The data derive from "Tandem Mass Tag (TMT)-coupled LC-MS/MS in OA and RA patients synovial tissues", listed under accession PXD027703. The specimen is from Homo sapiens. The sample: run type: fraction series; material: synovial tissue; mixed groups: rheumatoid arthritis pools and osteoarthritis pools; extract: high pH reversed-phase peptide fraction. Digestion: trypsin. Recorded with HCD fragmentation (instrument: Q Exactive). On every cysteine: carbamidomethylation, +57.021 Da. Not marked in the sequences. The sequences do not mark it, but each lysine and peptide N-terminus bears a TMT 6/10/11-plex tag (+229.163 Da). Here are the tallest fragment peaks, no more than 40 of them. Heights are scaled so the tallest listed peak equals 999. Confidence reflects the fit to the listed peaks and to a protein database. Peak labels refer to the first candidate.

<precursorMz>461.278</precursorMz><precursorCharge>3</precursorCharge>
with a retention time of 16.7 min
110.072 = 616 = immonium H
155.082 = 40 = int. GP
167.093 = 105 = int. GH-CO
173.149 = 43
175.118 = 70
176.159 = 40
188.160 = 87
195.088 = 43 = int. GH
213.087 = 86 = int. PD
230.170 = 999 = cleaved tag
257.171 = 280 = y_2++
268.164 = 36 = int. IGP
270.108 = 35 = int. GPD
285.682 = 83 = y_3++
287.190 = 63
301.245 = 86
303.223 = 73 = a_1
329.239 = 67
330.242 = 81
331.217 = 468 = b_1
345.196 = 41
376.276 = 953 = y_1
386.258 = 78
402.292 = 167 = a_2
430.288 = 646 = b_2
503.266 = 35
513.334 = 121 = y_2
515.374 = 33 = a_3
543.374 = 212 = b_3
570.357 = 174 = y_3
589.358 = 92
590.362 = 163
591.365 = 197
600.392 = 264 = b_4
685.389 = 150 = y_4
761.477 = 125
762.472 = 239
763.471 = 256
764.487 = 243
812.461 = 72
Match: TVIGPDGHK
Confidence: 99%
Close rivals: n/a
PTMs: only the fixed ones
Molecular formula: C56[13C]8H106N14[15N]2O17
Calculated mass: 1380.8131 Da
Explained intensity: 73%
Backbone bonds with an ion: 8 of 8
Taxon: Homo sapiens
Measured neutral mass: 1380.812 Da
Order taken from the database: none